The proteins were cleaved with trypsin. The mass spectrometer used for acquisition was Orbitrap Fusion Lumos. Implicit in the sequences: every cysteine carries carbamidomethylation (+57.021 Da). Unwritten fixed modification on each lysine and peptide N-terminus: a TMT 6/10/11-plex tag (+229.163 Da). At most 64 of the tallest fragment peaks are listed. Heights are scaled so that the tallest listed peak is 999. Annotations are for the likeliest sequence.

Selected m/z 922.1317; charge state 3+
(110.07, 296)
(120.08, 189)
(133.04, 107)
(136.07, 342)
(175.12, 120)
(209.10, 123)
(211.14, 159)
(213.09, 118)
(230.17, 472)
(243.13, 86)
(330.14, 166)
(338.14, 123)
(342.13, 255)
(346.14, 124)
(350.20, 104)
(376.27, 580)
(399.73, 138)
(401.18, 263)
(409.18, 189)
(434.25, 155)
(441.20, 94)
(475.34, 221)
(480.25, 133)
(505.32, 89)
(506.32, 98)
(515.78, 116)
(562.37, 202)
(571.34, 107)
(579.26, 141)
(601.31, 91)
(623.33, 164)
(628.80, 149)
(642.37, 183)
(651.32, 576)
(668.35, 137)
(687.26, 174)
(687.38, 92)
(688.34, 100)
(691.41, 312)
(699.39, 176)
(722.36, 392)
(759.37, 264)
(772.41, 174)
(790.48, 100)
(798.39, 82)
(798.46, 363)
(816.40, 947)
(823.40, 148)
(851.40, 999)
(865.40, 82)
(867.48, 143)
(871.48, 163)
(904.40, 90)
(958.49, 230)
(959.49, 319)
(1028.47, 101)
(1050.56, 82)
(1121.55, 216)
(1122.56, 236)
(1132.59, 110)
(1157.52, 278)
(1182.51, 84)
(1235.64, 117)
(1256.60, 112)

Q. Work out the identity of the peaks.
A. whole tag = 230.17 | PDE internal = 342.13 | VMD internal = 346.14 | y1 = 376.27 | PDEV internal = 441.20 | y2 = 475.34 | y3 = 562.37 | b3 = 601.31 | PDEVMD internal = 687.26 | b4 = 688.34 | y4 = 691.41 | y5 = 790.48 | b5-H2O = 798.39 | b5 = 816.40 | b7 = 1028.47 | y7 = 1050.56 | b8 = 1157.52 | b9 = 1256.60

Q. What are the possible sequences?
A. QQDSQPDEVMDVLEMVESVK [0.99]

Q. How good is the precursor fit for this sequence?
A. The m/z should be 922.1310 in theory, so the error is +0.7 ppm.

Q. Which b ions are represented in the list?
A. b3, b4, b5, b7, b8 and b9.